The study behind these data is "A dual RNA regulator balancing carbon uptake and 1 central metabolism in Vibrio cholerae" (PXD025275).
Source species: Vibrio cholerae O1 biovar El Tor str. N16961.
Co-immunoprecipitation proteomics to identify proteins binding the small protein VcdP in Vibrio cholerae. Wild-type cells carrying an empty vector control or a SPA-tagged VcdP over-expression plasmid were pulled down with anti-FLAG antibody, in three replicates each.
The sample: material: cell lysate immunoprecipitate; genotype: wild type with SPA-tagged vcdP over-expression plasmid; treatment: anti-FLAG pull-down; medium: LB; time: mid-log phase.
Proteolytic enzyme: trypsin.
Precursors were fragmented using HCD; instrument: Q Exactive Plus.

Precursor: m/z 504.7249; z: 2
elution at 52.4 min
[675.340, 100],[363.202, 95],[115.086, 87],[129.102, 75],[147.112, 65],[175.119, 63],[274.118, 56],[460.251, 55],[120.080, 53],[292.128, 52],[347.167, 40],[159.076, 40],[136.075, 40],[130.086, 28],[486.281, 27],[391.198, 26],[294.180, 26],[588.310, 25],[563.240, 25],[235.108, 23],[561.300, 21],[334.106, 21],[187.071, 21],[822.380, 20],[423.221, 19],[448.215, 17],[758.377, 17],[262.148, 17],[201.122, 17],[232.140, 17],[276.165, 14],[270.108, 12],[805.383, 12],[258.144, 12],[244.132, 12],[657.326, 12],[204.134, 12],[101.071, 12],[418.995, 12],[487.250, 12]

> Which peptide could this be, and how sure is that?
DAM[Oxidation]SQLGDR (prob. 0.99)

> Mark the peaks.
| m/z | ion |
|---|---|
| 175.119 | y(1) |
| 347.167 | y(3) |
| 460.251 | y(4) |
| 588.310 | y(5) |
| 675.340 | y(6) |
| 822.380 | y(7) |
| 187.071 | b(2) |
| 334.106 | b(3) |
| 657.326 | y(6)-H2O |
| 758.377 | y(7)-CH4SO |
| 270.108 | b(3)-CH4SO |
| 159.076 | a(2) |
| 101.071 | Q immonium |

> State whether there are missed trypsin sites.
No, none.

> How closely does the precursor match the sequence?
The calculated m/z is 504.7244, so the error is +1.0 ppm.

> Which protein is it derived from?
High frequency lysogenization protein HflD homolog (hflD, Q9KSX9), residues 100 to 108.